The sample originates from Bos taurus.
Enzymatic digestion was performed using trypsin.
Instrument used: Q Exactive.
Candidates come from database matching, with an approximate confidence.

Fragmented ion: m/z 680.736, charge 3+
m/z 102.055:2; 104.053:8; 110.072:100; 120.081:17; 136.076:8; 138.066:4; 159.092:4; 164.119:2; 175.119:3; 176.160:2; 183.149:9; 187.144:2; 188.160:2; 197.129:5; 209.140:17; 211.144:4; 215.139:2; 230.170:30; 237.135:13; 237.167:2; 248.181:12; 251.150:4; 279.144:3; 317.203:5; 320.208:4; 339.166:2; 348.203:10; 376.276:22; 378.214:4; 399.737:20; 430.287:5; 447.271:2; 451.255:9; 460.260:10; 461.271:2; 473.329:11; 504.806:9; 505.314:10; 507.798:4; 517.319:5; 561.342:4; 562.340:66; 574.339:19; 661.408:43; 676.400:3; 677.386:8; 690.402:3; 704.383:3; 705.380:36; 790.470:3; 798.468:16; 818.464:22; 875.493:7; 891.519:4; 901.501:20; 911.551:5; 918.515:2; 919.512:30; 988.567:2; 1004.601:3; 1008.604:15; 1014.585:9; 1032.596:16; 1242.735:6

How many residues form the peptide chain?
A total of 15 residues.

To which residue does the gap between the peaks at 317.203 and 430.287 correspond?
Delta = 113.084; match: leucine or isoleucine (L/I) (residue mass 113.084).

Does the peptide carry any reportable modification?
Yes, this peptide carries a TMT 6/10/11-plex tag on the N-terminus and a TMT 6/10/11-plex tag on K15.

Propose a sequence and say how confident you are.
(+229.16)-SLSGMLTLPLHVGEK(+229.16)
Estimated confidence: 0.99
Other contenders: none found

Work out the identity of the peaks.
110.072 -> imm. H, 562.340 -> y_3, 661.408 -> y_4, 705.380 -> b_5, 919.512 -> b_7, 230.170 -> intact tag, 376.276 -> y_1, 818.464 -> b_6, 399.737 -> y_5++, 901.501 -> b_7-H2O, 574.339 -> b_4, 209.140 -> internal-HV-CO, 798.468 -> y_5, 1032.596 -> b_8, 1008.604 -> y_7, 237.135 -> internal-HV, 505.314 -> y_2, 348.203 -> internal-PLH, 504.806 -> y_7++, 1014.585 -> b_8-H2O, 183.149 -> internal-LP-CO, 677.386 -> a_5, 104.053 -> imm. M, 1242.735 -> b_10, 317.203 -> b_1, 197.129 -> internal-LT-H2O, 911.551 -> y_6, 430.287 -> b_2, 517.319 -> b_3, 561.342 -> y_8++, 891.519 -> a_7, 251.150 -> internal-LH, 211.144 -> internal-LP, 790.470 -> a_6, 690.402 -> b_11++, 1004.601 -> a_8, 215.139 -> internal-LT, 447.271 -> y_6-H2O++, 187.144 -> internal-LT-CO, 102.055 -> imm. E